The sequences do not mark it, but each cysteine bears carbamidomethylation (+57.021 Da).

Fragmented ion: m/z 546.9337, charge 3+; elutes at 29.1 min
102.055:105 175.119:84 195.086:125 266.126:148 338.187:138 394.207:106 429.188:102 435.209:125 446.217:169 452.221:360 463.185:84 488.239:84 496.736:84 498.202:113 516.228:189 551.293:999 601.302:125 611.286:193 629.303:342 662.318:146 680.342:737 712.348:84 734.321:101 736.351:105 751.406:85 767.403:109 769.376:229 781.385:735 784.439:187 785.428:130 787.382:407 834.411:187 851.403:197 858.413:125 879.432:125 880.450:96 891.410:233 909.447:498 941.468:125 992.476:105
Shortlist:
  GHAYSLTGATEVNYR	99%
Modified residues: none
Monoisotopic mass: 1637.7798 Da
Precursor error: -0.3 ppm
Matched intensity: 76%
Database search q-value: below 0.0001
Precursor neutral mass: 1637.779 Da
Order taken from the database: G1-H2
Ion assignments:
E immonium: 102.055
y1: 175.119
b2: 195.086
b3: 266.126
y2: 338.187
b4: 429.188
y8-H2O^2: 446.217
y3: 452.221
y9-H2O^2: 496.736
b5-H2O: 498.202
b5: 516.228
y4: 551.293
b6-H2O: 611.286
b6: 629.303
y5-H2O: 662.318
y5: 680.342
b7-H2O: 712.348
b8-H2O: 769.376
y6: 781.385
b8: 787.382
y7-H2O: 834.411
b9: 858.413
y8: 909.447
y9-H2O: 992.476

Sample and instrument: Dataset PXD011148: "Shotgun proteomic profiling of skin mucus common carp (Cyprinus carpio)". Taxon: Cyprinus carpio. Sample details: material: skin mucus; treatment: Ichthyophthirius multifiliis exposure by cohabitation; time: 1 day post-exposure; group: exposed 1 day. enzyme=trypsin. Spectra from TripleTOF 5600.